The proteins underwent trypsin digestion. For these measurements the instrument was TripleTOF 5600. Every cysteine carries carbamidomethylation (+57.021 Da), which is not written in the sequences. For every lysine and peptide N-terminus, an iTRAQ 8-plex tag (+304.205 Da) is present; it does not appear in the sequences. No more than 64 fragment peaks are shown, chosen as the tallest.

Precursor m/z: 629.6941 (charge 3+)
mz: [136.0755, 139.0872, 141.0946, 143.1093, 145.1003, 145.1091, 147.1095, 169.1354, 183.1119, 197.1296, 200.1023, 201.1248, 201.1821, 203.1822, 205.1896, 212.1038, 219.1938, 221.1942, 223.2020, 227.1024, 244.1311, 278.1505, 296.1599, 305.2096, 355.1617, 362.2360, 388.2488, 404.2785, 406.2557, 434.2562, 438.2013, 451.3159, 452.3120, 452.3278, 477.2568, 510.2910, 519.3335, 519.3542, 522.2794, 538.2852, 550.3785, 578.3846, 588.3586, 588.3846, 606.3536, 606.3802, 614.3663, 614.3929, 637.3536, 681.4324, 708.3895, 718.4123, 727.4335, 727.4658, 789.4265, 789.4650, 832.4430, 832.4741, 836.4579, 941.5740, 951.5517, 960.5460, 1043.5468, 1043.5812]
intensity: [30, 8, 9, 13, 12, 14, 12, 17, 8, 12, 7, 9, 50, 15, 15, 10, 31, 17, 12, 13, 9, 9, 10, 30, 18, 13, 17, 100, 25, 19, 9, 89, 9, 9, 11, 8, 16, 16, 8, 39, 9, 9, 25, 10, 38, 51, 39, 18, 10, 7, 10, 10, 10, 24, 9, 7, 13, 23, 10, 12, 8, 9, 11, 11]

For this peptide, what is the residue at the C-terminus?
K, that is, lysine.

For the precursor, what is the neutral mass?
First m/z − 1.00728, then × 3: 1886.060 Da.

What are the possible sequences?
TLSPEQTVLYK
P(correct): 0.90

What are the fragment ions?
y1	451.3159
b3	606.3802
immonium Y	136.0755
b3-H2O	588.3586
b1	406.2557
y3	727.4658
b5	832.4741
PEQ internal	355.1617
y2	614.3929
b2	519.3542
b7-H2O	1043.5812
a3	578.3846
b6	960.5460

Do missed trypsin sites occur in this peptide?
Zero missed sites.

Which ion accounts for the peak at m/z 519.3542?
m/z 519.3542 represents b2, namely the first 2 residues (TL), charge 1+.

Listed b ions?
b1, b2, b3, b5 and b6.

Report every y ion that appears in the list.
y1, y2 and y3.